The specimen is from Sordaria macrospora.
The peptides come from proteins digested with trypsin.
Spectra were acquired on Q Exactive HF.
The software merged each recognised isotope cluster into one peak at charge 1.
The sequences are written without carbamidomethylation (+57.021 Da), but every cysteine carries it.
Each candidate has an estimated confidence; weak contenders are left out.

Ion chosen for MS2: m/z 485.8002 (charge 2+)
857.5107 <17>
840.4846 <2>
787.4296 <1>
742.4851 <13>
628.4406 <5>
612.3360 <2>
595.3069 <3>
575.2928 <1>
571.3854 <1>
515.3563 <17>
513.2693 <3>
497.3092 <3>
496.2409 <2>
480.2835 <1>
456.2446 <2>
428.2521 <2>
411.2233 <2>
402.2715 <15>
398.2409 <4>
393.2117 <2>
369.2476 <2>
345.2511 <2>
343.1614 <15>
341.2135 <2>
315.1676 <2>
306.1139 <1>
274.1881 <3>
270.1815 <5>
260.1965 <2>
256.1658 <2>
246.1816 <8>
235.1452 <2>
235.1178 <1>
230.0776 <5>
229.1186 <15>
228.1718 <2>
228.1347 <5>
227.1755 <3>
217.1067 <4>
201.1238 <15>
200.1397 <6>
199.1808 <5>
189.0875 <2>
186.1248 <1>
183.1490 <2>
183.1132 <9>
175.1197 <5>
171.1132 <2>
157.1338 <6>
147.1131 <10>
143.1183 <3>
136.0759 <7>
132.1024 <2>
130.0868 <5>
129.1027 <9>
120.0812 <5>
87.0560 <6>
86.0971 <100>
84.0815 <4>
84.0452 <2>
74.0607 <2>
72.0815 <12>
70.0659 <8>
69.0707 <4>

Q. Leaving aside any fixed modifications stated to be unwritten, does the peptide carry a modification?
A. No, nothing to report.

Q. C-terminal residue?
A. K, that is, lysine.

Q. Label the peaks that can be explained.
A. 147.1131 y1 +K; 246.1816 y2 +V; 345.2511 y3 +V; 402.2715 y4 +G; 515.3563 y5 +I; 628.4406 y6 +I; 742.4851 y7 +N; 857.5107 y8 +D; 229.1186 b2 +ID; 343.1614 b3 +N; 456.2446 b4 +I; 129.1027 y1-H2O; 130.0868 y1-NH3; 228.1718 y2-H2O; 840.4846 y8-NH3; 201.1238 a2; 315.1676 a3; 428.2521 a4; 143.1183 int IG-CO; 171.1132 int IG; 199.1808 int II-CO; 200.1397 int NI-CO; 227.1755 int II; 228.1347 int NI; 230.0776 int DN; 256.1658 int GVV; 270.1815 int IGV; 369.2476 int IGVV; 398.2409 int NIIG; 72.0815 Imm-V; 84.0815 Imm-K-NH3; 86.0971 Imm-L/I; 87.0560 Imm-N

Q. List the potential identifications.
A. IDNIIGVVK (prob. 99%)